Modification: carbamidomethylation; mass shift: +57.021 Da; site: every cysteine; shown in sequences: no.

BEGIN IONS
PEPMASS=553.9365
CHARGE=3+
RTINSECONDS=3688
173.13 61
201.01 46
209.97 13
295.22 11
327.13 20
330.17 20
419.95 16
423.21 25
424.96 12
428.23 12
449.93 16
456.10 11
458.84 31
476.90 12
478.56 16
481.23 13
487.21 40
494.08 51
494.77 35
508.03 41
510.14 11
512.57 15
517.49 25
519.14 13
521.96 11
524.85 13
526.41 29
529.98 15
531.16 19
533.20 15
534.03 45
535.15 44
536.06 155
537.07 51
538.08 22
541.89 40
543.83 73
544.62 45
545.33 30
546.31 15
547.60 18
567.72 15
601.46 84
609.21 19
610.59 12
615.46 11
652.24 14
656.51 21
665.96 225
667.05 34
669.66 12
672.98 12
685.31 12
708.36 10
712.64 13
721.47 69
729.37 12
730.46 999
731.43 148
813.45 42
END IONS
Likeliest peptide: SLEEDVAAHVTGEFR - 0.60; else SLEEDVAAHITGDFR - 0.40
What each peak is, assuming the first: 508.03 [y4], 423.21 [y7++], 494.08 [y9++], 543.83 [y10++], 601.46 [y11++], 665.96 [y12++], 730.46 [y13++], 201.01 [b2]

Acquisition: The protease used was trypsin. Peptide fragmentation: CID. Expect fragment mass errors of up to 0.5 m/z.